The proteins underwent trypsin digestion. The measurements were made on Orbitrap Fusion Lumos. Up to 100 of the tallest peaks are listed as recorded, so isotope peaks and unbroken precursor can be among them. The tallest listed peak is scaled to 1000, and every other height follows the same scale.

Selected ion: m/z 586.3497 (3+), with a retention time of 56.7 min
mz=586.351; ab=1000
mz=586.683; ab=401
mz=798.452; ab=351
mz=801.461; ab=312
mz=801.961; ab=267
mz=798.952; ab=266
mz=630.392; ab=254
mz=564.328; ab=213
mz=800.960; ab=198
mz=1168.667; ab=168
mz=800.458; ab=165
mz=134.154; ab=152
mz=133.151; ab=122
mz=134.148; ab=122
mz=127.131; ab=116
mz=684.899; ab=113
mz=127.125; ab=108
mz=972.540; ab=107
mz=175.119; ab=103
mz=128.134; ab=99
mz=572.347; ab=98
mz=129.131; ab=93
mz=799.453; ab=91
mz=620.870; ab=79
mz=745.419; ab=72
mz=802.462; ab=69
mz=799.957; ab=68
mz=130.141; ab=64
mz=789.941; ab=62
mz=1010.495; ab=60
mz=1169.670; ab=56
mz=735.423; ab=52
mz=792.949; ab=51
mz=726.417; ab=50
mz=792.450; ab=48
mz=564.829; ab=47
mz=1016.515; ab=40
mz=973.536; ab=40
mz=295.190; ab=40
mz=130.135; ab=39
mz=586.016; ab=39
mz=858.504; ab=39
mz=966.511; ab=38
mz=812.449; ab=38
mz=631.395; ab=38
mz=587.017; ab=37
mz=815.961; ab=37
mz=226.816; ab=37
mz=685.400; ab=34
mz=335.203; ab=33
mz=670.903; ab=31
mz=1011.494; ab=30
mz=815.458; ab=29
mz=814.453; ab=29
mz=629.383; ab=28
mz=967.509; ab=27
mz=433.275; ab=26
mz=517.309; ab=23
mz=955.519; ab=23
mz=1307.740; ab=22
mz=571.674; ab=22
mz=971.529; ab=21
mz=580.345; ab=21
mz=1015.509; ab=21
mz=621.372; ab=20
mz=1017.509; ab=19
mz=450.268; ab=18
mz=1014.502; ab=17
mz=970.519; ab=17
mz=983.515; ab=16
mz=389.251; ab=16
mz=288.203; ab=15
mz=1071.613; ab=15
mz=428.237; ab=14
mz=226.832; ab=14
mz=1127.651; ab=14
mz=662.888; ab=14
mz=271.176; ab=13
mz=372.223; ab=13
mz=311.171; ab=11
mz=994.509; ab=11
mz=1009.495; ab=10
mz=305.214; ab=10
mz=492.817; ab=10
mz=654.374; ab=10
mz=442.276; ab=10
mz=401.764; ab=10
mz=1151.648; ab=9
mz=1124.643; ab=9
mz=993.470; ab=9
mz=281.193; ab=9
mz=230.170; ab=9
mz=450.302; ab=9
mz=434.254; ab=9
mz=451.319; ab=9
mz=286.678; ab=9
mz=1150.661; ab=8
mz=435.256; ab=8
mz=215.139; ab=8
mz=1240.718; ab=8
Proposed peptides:
#1 (tmtpro)-QRPVNLDLQTIR	99%
Mods: a TMTpro tag on the N-terminus; Theoretical neutral mass: 1756.0280 Da; Bonds covered: 11 of 11; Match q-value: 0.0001; Measured neutral mass: 1756.027 Da; Order taken from the database: none
Assignments:
mz,ion
127.13,reporter
127.13,reporter
128.13,reporter
129.13,reporter
130.14,reporter
130.14,reporter
133.15,reporter
134.15,reporter
134.15,reporter
175.12,y1+
215.14,int. TI
271.18,y2-NH3+
286.68,b2-NH3++
288.20,y2+
295.19,b2++
305.21,tag ion
311.17,int. PVN
335.20,b3-NH3++
372.22,y3-NH3+
389.25,y3+
433.28,b1+
450.27,b5++
517.31,y4+
564.33,b7++
564.83,b7++ isotope
572.35,b2-NH3+
580.35,precursor-H2O+++
586.35,precursor+++
586.68,precursor+++ isotope
587.02,precursor+++ 2nd isotope
620.87,b8++
621.37,b8++ isotope
630.39,y5+
631.40,y5+ isotope
654.37,y11-NH3++
662.89,y11++
684.90,b9++
685.40,b9++ isotope
726.42,b10-H2O++
735.42,b10++
745.42,y6+
858.50,y7+
955.52,y8-NH3+
972.54,y8+
973.54,y8+ isotope
1071.61,y9+
1127.65,b7+
1150.66,y10-H2O+
1151.65,y10-NH3+
1168.67,y10+
1169.67,y10+ isotope
1307.74,y11-NH3+